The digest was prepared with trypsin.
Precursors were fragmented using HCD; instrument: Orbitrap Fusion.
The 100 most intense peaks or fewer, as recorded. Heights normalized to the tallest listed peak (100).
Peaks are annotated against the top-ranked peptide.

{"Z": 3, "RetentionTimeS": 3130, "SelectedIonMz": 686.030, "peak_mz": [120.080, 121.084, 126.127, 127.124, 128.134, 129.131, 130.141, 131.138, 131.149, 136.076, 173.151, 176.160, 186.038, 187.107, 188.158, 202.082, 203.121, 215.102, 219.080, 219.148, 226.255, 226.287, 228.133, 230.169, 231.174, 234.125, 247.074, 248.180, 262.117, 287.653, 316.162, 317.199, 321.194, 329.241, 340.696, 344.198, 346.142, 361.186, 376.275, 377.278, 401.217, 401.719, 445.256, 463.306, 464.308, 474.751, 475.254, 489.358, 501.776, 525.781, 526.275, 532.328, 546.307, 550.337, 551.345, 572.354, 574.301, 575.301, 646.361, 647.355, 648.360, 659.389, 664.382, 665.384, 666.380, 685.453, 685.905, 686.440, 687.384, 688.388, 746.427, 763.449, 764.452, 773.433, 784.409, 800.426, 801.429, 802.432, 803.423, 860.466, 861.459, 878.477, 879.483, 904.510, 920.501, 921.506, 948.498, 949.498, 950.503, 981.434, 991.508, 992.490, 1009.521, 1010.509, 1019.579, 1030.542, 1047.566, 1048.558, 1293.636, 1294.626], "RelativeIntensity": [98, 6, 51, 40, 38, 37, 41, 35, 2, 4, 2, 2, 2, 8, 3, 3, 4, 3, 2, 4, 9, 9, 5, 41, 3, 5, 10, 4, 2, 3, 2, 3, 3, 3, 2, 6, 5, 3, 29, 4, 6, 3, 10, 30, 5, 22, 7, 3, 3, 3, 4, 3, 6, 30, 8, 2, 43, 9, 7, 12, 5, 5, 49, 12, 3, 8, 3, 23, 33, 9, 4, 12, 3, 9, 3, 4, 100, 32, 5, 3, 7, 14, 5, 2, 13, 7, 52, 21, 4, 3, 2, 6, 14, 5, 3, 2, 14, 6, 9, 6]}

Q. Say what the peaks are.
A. 120.080 -> immonium F | 121.084 -> immonium F M+1 | 126.127 -> reporter ion | 127.124 -> reporter ion | 128.134 -> reporter ion | 129.131 -> reporter ion | 130.141 -> reporter ion | 131.138 -> reporter ion | 131.149 -> reporter ion | 187.107 -> int(DV-28) | 202.082 -> int(NS) | 215.102 -> int(DV) | 219.080 -> int(MD-28) | 228.133 -> int(LN) | 230.169 -> tag ion | 231.174 -> tag ion M+1 | 234.125 -> int(NF-28) | 247.074 -> int(MD) | 262.117 -> int(NF) | 317.199 -> b1 | 346.142 -> int(VMD) | 361.186 -> int(NFV) | 376.275 -> y1 | 377.278 -> y1 M+1 | 445.256 -> b2 | 463.306 -> y2 | 464.308 -> y2 M+1 | 532.328 -> y3-18 | 546.307 -> a3 | 550.337 -> y3 | 551.345 -> y3 M+1 | 574.301 -> b3 | 575.301 -> b3 M+1 | 647.355 -> y4-17 | 648.360 -> y4-17 M+1 | 664.382 -> y4 | 665.384 -> y4 M+1 | 746.427 -> y5-17 | 763.449 -> y5 | 764.452 -> y5 M+1 | 773.433 -> a5 | 784.409 -> b5-17 | 801.429 -> b5 | 802.432 -> b5 M+1 | 860.466 -> y6-18 | 878.477 -> y6 | 879.483 -> y6 M+1 | 920.501 -> a6 | 921.506 -> a6 M+1 | 948.498 -> b6 | 949.498 -> b6 M+1 | 950.503 -> b6 M+2 | 991.508 -> y7-18 | 992.490 -> y7-17 | 1009.521 -> y7 | 1030.542 -> b7-17 | 1047.566 -> b7 | 1293.636 -> b9

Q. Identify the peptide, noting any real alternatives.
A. [TMT6plex]-SQELNFVMDVNSSK[TMT6plex] (99%)

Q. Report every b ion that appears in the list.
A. b1, b2, b3, b5, b6, b7 and b9.